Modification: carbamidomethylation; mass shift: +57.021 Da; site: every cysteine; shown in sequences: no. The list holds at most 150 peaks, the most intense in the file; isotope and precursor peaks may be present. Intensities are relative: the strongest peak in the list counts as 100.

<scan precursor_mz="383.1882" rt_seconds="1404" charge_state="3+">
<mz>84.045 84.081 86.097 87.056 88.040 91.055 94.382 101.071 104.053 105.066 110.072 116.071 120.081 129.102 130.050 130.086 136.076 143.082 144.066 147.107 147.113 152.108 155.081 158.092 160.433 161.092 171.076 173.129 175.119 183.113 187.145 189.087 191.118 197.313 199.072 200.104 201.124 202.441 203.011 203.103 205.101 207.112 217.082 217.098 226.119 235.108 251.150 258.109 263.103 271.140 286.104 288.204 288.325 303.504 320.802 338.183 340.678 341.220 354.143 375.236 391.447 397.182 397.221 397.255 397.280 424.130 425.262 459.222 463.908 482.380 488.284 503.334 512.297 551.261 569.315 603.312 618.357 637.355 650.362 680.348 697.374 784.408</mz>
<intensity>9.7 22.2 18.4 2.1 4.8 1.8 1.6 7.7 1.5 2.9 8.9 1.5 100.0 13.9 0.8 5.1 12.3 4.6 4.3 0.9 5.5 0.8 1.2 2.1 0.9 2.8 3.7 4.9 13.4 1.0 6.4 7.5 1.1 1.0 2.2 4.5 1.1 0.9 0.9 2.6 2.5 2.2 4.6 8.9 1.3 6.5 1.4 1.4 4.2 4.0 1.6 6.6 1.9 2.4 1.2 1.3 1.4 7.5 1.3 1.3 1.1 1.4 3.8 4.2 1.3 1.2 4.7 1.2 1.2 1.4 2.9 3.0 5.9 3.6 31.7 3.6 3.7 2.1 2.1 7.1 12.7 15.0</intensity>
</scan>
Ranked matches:
1. FDTSQGSHLR (99%)
Elemental formula: C48H74N16O17; Monoisotopic mass: 1146.5418 Da; Precursor mass error: +0.9 ppm; Matched intensity: 61%; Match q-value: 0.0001; Source protein: Rna-binding protein related (A0A3Q0KS80); Residues: 271-280; Species: Schistosoma mansoni; Measured neutral mass: 1146.543 Da
Fragment matches: immonium Q-NH3 (84.045); immonium L/I (86.097); immonium D (88.040); immonium Q (101.071); immonium H (110.072); immonium F (120.081); y1-NH3 (158.092); internal TS-CO (161.092); internal TS-H2O (171.076); y1 (175.119); internal TS (189.087); internal DT-H2O (199.072); internal DT (217.082); a2 (235.108); internal HL (251.150); b2 (263.103); y2 (288.204); internal SHL (338.183); y6-NH3(2+) (340.678); y3 (425.262); y4 (512.297); y5 (569.315); y6-NH3 (680.348); y6 (697.374); y7 (784.408)

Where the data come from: The sample was obtained from Schistosoma mansoni. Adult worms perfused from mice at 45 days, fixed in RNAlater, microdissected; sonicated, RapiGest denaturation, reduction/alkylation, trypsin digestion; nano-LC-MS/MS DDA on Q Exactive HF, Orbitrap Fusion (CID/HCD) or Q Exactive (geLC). Sample conditions: material: esophageal fragment; time: adult, 45 days after mouse infection. Digested with trypsin.